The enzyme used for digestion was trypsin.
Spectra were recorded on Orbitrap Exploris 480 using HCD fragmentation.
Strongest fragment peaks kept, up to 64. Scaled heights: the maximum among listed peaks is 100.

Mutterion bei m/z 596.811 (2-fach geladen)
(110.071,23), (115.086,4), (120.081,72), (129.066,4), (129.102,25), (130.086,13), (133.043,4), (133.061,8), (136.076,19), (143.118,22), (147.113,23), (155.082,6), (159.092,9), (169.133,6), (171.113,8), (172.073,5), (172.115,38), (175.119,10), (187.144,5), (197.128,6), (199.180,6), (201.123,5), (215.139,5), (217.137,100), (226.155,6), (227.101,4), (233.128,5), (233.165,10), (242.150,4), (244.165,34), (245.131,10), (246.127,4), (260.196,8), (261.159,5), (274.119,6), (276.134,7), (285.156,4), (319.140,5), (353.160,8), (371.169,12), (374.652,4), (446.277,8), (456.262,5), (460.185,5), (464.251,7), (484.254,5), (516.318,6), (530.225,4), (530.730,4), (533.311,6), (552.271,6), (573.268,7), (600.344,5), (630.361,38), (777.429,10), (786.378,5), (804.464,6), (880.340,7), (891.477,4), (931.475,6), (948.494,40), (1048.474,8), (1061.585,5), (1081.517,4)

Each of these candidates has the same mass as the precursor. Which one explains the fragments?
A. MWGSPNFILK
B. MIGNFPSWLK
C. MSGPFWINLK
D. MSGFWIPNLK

MIGNFPSWLK, choice B.

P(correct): 99%
Peak assignments:
217.137 a2
120.081 imm(F)
948.494 y8
630.361 y5
129.102 y1-18
147.113 y1
143.118 int(IG-28)
130.086 y1-17
371.169 int(PSW)
245.131 b2
777.429 y6
159.092 imm(W)
353.160 int(PSW-18)
446.277 y3
171.113 int(IG)
260.196 y2
274.119 int(SW)
533.311 y4
931.475 y8-17
484.254 int(PSWL)
319.140 int(GNF)
172.073 int(GN)
1061.585 y9
285.156 int(IGN)
891.477 y7